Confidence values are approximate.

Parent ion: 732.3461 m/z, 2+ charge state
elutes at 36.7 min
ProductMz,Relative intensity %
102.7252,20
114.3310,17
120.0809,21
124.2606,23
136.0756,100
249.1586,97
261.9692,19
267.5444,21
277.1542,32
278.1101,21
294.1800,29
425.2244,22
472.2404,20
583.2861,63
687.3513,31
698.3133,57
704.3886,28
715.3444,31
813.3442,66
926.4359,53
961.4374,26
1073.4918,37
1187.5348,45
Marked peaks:
136.0756 Imm-Y
249.1586 a2
813.3442 y7
583.2861 y5
698.3133 y6
926.4359 y8
1187.5348 y10
1073.4918 y9
277.1542 b2
294.1800 y2
425.2244 y3
278.1101 int(YN)
120.0809 Imm-F
Proposed sequence: LYNFLDN(+0.98)SAMFK
Confidence in the match: 0.98
Mods: deamidation on N7 | Chemical formula: C68H98N14O20S | Theoretical neutral mass: 1462.6803 Da | Error: -1.8 ppm | Bonds covered: 8 of 11 | Species: Eubacterium maltosivorans | Residues the ladder does not order: L1-Y2, S8-A9, F11-K12

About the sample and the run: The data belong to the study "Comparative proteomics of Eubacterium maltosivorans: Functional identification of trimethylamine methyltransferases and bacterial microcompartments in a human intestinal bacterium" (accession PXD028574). Source species: Eubacterium maltosivorans. Cell pellets were sonicated, reduced (DTT), denatured (urea), alkylated (acrylamide), cleaned up by PAC on speedbeads, trypsin-digested overnight; peptides analysed by nanoLC-MS/MS on an Orbitrap Exploris 480. Sample details: material: cells; medium: basal medium with 2.5 g/L peptone and 2.5 g/L yeast extract; time: late exponential phase. The digesting enzyme was trypsin. These are HCD spectra acquired on Orbitrap Exploris 480.